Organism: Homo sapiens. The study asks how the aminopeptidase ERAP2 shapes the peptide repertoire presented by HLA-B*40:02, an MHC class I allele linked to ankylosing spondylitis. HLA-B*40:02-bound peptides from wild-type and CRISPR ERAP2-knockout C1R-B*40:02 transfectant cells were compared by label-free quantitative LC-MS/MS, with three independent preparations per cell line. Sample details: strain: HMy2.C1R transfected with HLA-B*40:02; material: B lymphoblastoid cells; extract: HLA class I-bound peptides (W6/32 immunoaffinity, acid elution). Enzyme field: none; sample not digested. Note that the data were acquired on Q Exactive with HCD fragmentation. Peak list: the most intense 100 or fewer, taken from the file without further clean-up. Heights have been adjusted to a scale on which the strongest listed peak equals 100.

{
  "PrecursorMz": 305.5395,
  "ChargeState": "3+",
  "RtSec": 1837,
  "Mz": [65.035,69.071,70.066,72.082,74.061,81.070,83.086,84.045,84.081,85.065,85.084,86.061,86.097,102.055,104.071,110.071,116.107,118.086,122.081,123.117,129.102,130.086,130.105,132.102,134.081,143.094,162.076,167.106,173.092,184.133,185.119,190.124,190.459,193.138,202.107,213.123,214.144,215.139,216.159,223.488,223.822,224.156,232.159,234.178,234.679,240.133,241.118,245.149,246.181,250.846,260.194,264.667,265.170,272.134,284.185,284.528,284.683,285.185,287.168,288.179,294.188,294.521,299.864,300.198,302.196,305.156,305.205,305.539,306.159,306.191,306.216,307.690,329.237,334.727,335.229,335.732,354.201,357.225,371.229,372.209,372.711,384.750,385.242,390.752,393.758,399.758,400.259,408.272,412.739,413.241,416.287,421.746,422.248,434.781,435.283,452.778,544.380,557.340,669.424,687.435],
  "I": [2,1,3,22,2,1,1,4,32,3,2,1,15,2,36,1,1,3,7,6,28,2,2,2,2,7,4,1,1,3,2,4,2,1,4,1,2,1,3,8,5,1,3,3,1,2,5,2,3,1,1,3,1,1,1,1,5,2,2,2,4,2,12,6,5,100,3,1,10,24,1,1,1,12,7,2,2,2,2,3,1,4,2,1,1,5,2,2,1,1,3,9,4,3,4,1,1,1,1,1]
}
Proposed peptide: KEIKGLKV
Confidence: confident
Monoisotopic mass: 913.5961 Da | Mass error: +0.7 ppm | Explained intensity: 25% | Bond coverage: 6 of 7 | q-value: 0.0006 | Neutral mass: 913.597 Da
Labelled peaks: imm(V) = 72.082 | imm(E-H2O) = 84.045 | imm(K-NH3) = 84.081 | imm(K-NH3) isotope = 85.084 | imm(L/I) = 86.097 | imm(E) = 102.055 | y1 = 118.086 | b2-H2O = 240.133 | b2-NH3 = 241.118 | y2 = 246.181 | parent-NH3+++ = 299.864 | parent-NH3+++ isotope = 300.198 | parent+++ = 305.539 | y6++ = 329.237 | b3-NH3 = 354.201 | b3 = 371.229 | y7-H2O++ = 384.750 | y7-NH3++ = 385.242 | b7-NH3++ = 390.752 | y7++ = 393.758 | y4 = 416.287 | y5 = 544.380 | b6 = 669.424